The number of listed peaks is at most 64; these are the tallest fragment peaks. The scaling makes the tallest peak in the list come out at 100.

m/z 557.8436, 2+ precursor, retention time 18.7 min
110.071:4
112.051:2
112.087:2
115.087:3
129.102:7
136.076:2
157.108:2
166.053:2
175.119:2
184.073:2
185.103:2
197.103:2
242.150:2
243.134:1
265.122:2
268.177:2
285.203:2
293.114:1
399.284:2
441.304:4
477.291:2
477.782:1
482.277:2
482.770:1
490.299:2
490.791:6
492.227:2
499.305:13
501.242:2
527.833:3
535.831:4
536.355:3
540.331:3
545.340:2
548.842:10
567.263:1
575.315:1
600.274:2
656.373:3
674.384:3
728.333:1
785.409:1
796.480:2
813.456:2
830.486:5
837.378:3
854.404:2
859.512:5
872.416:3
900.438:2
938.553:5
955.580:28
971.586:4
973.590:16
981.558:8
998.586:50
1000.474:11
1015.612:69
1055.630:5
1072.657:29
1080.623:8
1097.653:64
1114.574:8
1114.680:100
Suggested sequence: KRREGTLRV
Posterior probability: 0.70
Lower-ranked matches: KRREKIER, probability 0.20
The fragments do not clearly separate these candidates.
Observed mass: 1113.673 Da
Explained peaks, taking the likeliest candidate: 545.340 -> y(5), 674.384 -> y(6), 830.486 -> y(7), 285.203 -> b(2), 441.304 -> b(3), 499.305 -> b(8)(2+), 656.373 -> y(6)-H2O, 813.456 -> y(7)-NH3, 268.177 -> b(2)-NH3, 490.299 -> b(8)-H2O(2+), 490.791 -> b(8)-NH3(2+), 548.842 -> precursor-H2O(2+), 1114.680 -> precursor, 112.087 -> Imm-R-NH3
Likely also present: GRDTHMRQI (2+), giving 567.263 -> b(5), 785.409 -> y(6), 854.404 -> b(7), 900.438 -> y(7)

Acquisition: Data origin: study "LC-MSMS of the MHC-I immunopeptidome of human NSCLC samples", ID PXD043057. The sample derives from Homo sapiens. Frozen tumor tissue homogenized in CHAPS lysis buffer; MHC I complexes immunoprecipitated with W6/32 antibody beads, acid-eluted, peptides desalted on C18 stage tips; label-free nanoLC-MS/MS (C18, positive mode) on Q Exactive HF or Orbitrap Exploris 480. The sample: material: lung tumor tissue; clinical group: non-small cell lung carcinoma; extract: MHC class I immunoprecipitation (W6/32), eluted peptides. The peptides under study were measured in the absence of a protease digestion step.